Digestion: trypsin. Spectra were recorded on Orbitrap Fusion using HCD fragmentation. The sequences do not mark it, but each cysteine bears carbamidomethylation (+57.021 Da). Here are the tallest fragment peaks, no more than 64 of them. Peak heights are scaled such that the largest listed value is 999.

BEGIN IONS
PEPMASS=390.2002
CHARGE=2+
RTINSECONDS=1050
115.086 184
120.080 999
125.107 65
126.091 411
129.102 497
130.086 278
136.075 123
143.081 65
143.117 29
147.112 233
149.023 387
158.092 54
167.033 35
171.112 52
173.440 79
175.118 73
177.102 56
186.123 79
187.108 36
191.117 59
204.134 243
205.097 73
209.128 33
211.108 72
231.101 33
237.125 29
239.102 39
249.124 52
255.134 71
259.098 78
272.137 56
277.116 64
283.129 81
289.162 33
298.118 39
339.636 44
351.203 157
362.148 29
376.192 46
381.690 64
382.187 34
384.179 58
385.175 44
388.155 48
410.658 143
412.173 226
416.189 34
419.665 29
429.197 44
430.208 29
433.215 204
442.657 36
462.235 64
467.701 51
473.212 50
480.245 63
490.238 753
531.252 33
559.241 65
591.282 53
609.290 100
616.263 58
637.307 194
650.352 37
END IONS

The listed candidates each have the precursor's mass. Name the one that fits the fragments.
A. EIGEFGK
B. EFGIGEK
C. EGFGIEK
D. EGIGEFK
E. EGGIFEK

A

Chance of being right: 0.98
Ions assigned: 120.080 (immonium F) | 129.102 (y_1-H2O) | 130.086 (y_1-NH3) | 147.112 (y_1) | 186.123 (y_2-H2O) | 187.108 (y_2-NH3) | 204.134 (y_2) | 351.203 (y_3) | 381.690 (prec-NH3(2+)) | 429.197 (b_4) | 462.235 (y_4-H2O) | 480.245 (y_4) | 650.352 (y_6)